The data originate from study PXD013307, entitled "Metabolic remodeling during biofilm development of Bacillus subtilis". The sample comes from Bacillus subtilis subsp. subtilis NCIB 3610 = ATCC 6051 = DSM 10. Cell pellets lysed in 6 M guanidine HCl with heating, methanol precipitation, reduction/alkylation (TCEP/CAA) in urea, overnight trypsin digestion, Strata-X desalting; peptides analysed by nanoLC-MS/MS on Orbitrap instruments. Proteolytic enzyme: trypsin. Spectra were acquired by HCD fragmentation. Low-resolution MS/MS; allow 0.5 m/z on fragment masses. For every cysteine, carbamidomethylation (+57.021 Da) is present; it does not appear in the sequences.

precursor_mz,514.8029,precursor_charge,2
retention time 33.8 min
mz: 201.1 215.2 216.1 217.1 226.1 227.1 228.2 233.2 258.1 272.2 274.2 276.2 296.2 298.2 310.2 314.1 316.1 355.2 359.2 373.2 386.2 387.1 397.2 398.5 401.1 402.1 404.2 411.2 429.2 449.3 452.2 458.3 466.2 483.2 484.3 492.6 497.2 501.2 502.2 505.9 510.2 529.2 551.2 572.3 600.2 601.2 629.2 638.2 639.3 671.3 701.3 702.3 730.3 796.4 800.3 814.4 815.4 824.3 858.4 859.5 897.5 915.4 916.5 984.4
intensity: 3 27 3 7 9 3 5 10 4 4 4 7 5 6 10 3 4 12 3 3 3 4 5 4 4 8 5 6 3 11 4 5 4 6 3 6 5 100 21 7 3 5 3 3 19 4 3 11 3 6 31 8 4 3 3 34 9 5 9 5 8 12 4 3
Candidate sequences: {"LTLTVPQEK": "firm"}
Mods: none
Chemical formula: C46H81N11O15
Monoisotopic mass: 1027.5914 Da
Precursor mass error: -0.1 ppm
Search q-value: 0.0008
Protein: Uncharacterized protein YxeQ (yxeQ, P54956)
Residues: 416-424
Ion assignments:
215.2 → b_2
258.1 → y_2-H2O
310.2 → b_3-H2O
386.2 → y_3-H2O
387.1 → y_3-NH3
404.2 → y_3
411.2 → b_4-H2O
429.2 → b_4
449.3 → y_8-H2O++
483.2 → y_4-H2O
501.2 → y_4
502.2 → y_4 13C
510.2 → b_5-H2O
600.2 → y_5
601.2 → y_5 13C
701.3 → y_6
702.3 → y_6 13C
796.4 → y_7-H2O
814.4 → y_7
815.4 → y_7 13C
897.5 → y_8-H2O
915.4 → y_8
916.5 → y_8 13C